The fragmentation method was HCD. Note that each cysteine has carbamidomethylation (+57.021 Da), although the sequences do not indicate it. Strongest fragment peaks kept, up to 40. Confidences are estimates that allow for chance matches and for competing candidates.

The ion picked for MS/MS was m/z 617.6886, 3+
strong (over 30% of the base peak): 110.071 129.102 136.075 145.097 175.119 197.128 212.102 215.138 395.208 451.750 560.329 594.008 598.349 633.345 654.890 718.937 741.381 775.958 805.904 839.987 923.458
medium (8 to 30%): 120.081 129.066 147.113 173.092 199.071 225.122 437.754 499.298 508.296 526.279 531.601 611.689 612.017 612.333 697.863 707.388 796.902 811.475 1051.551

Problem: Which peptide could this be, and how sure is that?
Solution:
1) ATGANKIVLRDNVPNLR	0.99

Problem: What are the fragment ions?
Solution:
ion	m/z
y1	175.119
y4	499.298
y10++	598.349
y11++	654.890
y12++	718.937
y13++	775.958
y14++	811.475
y15++	839.987
y15+++	560.329
y16+++	594.008
b2	173.092
b3-H2O	212.102
a2	145.097
parent-H2O+++	611.689
parent-NH3+++	612.017